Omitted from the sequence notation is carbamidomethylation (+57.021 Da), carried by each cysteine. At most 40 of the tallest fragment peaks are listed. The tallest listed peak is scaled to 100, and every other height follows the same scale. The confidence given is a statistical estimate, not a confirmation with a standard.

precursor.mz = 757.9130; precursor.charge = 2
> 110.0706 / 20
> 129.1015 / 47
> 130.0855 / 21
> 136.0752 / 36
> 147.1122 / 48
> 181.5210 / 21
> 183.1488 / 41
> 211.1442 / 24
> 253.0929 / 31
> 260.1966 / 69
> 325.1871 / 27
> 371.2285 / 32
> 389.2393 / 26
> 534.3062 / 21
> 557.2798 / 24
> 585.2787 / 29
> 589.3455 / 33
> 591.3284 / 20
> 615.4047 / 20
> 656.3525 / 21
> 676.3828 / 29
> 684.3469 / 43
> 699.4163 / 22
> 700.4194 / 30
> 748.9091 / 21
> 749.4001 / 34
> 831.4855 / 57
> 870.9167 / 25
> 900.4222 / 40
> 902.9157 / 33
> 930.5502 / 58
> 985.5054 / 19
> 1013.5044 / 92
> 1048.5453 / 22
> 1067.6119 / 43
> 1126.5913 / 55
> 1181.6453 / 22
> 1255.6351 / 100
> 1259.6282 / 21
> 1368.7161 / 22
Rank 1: YGINHVTDLIEIK
Match confidence: high, 99%
PTMs: none
Precursor error: -1.7 ppm
Share of listed intensity explained: 76%
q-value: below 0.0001
Source protein: 60S ribosomal protein L7a (RPL7A, A0A125YW75)
Location: 145-157
Species: Toxoplasma gondii
Observed mass: 1513.811 Da
Residues the ladder does not order: G2-I3, T7-D8
Assigned peaks: 110.0706: imm. H, 129.1015: y1-H2O+, 130.0855: y1-NH3+, 136.0752: imm. Y, 147.1122: y1+, 260.1966: y2+, 371.2285: y3-H2O+, 389.2393: y3+, 534.3062: y9++, 557.2798: a5+, 585.2787: b5+, 591.3284: y10++, 615.4047: y5+, 656.3525: a6+, 676.3828: y12++, 684.3469: b6+, 748.9091: precursor-H2O++, 749.4001: precursor-NH3++, 831.4855: y7+, 900.4222: b8+, 930.5502: y8+, 985.5054: a9+, 1013.5044: b9+, 1067.6119: y9+, 1126.5913: b10+, 1181.6453: y10+, 1255.6351: b11+, 1368.7161: b12+

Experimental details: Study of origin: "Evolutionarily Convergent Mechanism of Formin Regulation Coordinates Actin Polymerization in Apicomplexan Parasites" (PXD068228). Taxonomy: Toxoplasma gondii ME49. Conditions of this sample: strain: ME49; extract: in-gel tryptic digest. Protein digestion was performed with trypsin. Acquisition was done on Orbitrap Eclipse.